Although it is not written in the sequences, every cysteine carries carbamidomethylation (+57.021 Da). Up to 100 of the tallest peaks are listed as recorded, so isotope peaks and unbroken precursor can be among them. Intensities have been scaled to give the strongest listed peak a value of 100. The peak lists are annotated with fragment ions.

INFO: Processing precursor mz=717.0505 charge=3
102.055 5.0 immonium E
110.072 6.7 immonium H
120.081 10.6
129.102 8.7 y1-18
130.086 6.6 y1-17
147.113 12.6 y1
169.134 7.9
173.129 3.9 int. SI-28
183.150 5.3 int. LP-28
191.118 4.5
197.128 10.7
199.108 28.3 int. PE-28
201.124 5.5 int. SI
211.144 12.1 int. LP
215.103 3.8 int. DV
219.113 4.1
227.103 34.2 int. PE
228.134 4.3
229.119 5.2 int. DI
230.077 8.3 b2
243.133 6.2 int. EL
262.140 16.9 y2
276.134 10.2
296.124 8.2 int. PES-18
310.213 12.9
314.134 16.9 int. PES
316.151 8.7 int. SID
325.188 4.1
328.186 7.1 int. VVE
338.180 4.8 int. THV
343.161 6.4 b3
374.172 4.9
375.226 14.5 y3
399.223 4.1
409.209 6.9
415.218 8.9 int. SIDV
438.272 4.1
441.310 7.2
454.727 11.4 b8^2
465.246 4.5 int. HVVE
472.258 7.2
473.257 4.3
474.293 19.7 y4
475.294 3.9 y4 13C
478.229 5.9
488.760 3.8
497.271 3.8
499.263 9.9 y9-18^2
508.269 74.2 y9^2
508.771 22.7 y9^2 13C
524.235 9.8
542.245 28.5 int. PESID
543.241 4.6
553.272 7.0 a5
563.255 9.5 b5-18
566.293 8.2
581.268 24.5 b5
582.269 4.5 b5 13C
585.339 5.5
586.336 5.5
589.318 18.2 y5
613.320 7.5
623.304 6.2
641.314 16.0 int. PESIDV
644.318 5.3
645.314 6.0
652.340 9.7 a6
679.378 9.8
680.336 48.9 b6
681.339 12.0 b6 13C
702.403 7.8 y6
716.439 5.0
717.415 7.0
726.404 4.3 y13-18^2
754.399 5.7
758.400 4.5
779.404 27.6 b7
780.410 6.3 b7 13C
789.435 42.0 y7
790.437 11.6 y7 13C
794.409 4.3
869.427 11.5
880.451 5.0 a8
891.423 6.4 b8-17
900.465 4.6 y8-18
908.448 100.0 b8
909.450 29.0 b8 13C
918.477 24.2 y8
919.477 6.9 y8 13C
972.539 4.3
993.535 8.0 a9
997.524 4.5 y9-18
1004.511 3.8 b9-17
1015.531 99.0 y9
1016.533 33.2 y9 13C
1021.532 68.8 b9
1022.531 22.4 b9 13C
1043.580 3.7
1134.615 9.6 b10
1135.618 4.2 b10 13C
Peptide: NDITHVVELLPESIDVLDK
Estimated confidence: very high, 99%
Not ruled out: none found
Mods: none
Monoisotopic mass: 2148.1314 Da
Precursor mass error: -0.8 ppm
Cleavages seen: 16 of 18
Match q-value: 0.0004
Observed mass: 2148.130 Da
Termini: one end was not made by the enzyme
Residues the ladder does not order: N1-D2, T4-H5

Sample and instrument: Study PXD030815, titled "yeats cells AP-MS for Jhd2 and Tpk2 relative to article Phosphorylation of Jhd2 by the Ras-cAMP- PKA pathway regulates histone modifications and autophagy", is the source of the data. Sample origin: Saccharomyces cerevisiae. Sample details: material: affinity-purified protein complexes from cell lysate; medium: YPD rich medium; time: grown to OD600 1.0; extract: anti-FLAG or IgG bead affinity purification, on-bead trypsin digest. The enzyme used for digestion was trypsin. Spectra were recorded on Q Exactive HF using HCD fragmentation.